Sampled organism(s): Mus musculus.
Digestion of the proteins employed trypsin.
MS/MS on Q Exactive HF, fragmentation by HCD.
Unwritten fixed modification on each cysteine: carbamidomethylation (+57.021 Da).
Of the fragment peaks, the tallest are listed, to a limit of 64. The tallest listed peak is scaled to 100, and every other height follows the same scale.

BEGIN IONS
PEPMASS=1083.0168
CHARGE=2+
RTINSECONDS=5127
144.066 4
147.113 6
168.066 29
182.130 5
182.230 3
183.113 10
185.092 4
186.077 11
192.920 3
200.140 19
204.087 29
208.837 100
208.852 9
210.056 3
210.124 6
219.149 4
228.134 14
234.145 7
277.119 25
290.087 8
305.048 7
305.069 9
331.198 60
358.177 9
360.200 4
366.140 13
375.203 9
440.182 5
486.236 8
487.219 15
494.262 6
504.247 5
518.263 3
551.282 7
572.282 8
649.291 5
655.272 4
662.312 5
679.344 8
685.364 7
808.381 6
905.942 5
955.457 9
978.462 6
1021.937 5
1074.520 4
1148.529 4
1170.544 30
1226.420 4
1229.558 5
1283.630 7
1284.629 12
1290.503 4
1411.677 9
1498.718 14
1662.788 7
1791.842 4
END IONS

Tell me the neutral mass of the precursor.
2164.019 Da, the result of (m/z minus 1.00728) times 2.

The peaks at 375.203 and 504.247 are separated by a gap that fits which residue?
Taking the difference yields 129.044, in agreement with glutamate (E), residue mass 129.043.

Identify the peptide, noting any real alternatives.
* QVFEYSQISQFEQGYPSK - high, 99%

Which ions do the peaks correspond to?
147.113 [y1], 185.092 [internal PS], 200.140 [a2], 210.124 [b2-H2O], 228.134 [b2], 234.145 [y2], 277.119 [internal FE], 331.198 [y3], 358.177 [b3-NH3], 375.203 [b3], 440.182 [internal FEY], 486.236 [b4-H2O], 487.219 [b4-NH3], 494.262 [y4], 504.247 [b4], 551.282 [y5], 662.312 [y6-NH3], 679.344 [y6], 808.381 [y7], 955.457 [y8], 978.462 [b8-NH3], 1170.544 [y10], 1283.630 [y11], 1411.677 [y12], 1498.718 [y13]

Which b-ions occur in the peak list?
b2, b3 and b4.

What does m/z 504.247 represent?
mz=504.247; ion=b4; description=the first 4 residues (QVFE), charge 1+